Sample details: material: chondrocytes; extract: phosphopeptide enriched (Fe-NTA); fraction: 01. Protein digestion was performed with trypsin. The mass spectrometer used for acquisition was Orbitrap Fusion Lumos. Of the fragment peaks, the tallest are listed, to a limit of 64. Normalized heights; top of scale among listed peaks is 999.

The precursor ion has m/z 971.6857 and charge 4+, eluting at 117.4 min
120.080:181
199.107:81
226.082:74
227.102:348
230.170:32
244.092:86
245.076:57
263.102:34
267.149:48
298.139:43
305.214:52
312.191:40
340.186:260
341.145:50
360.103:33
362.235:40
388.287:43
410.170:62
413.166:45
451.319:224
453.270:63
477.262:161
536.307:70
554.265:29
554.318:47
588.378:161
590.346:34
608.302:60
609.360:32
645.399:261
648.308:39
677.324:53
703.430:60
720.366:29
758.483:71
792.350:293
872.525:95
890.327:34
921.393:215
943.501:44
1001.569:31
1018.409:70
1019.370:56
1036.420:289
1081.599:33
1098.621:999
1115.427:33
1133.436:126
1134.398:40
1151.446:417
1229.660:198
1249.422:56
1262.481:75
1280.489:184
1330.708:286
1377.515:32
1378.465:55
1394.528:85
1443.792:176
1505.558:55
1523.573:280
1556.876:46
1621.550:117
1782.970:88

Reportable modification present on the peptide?
Yes. Modification entry: a TMTpro tag on the N-terminus, phosphorylation on S4 and a TMTpro tag on K28.

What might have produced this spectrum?
[+304.2071]-GDMS[+79.9663]DEDDENEFFDAPEIITMPENLGHK[+304.2071] [firm]

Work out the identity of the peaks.
mz,ion
120.08,Imm-F
199.11,PE-CO internal
226.08,EN-H2O internal
227.10,PE internal
244.09,EN internal
245.08,DE internal
263.10,FD internal
298.14,APE internal
305.21,intact tag
340.19,PEI internal
341.15,PEN internal
360.10,DED internal
362.24,b1
410.17,FFD internal
413.17,DAPE internal
451.32,y1
453.27,PEII internal
477.26,b2
554.32,PEIIT internal
588.38,y2
608.30,b3
645.40,y3
648.31,PENLGH internal
677.32,b4-H3PO4
758.48,y4
792.35,b5-H3PO4
872.53,y5
890.33,b5
921.39,b6-H3PO4
1001.57,y6
1019.37,b6
1036.42,b7-H3PO4
1081.60,y7-NH3
1098.62,y7
1134.40,b7
1151.45,b8-H3PO4
1229.66,y8
1249.42,b8
1280.49,b9-H3PO4
1330.71,y9
1378.47,b9
1394.53,b10-H3PO4
1443.79,y10
1523.57,b11-H3PO4
1556.88,y11
1621.55,b11
1782.97,y13

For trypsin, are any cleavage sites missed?
It has none.